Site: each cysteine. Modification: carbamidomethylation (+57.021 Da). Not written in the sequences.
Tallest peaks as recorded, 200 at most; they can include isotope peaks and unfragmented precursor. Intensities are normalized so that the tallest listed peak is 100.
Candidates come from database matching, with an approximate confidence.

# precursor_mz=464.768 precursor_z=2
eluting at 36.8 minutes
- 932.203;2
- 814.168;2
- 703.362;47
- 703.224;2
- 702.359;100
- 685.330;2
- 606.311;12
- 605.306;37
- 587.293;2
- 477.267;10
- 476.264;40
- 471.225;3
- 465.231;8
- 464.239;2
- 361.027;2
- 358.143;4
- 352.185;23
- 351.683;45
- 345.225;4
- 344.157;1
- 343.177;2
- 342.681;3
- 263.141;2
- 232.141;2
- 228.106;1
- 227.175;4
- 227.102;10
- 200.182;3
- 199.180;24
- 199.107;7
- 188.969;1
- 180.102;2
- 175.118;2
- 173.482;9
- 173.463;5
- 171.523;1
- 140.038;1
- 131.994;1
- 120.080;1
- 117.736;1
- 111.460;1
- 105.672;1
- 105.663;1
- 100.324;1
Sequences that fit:
- LIPEMIGR (prob. 99%)
PTMs: none | Calculated mass: 927.5212 Da | Bonds covered: 6 of 7 | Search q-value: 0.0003 | From protein: Small ribosomal subunit protein eS1 (rps1a, B6K2Q6) | Species: Schizosaccharomyces japonicus | Precursor neutral mass: 927.521 Da | Residues the ladder does not order: none
Fragment matches: y6+ 702.359, y6+ isotope 703.362, y6++ 351.683, y4+ 476.264, y5+ 605.306, a2+ 199.180, y6++ isotope 352.185, y5+ isotope 606.311, int PE 227.102, y4+ isotope 477.267, int PE-CO 199.107, int PEM 358.143, b2+ 227.175, y3+ 345.225, y6-H2O++ 342.681, a2+ isotope 200.182, int IPEM 471.225, y5-H2O+ 587.293, y1+ 175.118, y2+ 232.141, y6-NH3+ 685.330, int PE isotope 228.106

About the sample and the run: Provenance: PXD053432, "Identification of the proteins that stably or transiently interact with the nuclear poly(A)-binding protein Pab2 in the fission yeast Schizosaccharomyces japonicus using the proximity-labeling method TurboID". The material is from Schizosaccharomyces japonicus. Conditions of this sample: material: vegetative cells; genotype: Pab2-TurboID fusion; treatment: bait: Pab2-TurboID proximity labeling; extract: streptavidin enrichment of biotinylated proteins. The sample was digested using trypsin. Instrument: Orbitrap Fusion; fragmentation: HCD.